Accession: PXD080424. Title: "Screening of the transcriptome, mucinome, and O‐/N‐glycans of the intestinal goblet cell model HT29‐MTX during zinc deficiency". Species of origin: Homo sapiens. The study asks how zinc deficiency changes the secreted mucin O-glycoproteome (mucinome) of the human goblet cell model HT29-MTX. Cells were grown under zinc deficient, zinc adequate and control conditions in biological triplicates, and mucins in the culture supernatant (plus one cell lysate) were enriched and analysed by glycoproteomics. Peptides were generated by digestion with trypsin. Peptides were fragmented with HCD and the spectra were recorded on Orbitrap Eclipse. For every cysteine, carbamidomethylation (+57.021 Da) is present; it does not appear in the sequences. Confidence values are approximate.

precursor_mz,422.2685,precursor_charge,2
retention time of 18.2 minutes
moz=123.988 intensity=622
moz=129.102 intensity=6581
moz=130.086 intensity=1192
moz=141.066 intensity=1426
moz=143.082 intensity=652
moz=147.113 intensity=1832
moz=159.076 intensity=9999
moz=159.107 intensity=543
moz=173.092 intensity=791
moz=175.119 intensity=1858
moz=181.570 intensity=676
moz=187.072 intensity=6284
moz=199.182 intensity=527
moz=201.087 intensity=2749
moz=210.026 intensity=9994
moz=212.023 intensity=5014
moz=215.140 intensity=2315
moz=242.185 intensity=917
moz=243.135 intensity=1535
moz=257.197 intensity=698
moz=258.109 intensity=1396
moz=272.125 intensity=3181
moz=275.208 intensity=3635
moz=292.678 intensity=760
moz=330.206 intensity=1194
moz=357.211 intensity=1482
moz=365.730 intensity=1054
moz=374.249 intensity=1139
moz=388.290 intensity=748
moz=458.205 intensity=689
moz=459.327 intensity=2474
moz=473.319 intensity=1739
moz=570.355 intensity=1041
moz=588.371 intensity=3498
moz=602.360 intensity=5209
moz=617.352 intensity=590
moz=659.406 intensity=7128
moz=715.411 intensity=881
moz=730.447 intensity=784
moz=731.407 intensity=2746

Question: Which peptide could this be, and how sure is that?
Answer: AIAEAIKK, probability 0.99

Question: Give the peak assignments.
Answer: 659.406 (y6); 129.102 (y1-18); 275.208 (y2); 588.371 (y5); 272.125 (AEA internal); 459.327 (y4); 147.113 (y1); 330.206 (y6^2); 130.086 (y1-17); 570.355 (y5-18); 388.290 (y3); 257.197 (y2-18)

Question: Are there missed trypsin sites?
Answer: 1, after K7.

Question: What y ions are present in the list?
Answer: y1, y2, y3, y4, y5 and y6.

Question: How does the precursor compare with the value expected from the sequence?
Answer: Taking 422.2686 as the calculated m/z, the error equals -0.1 ppm.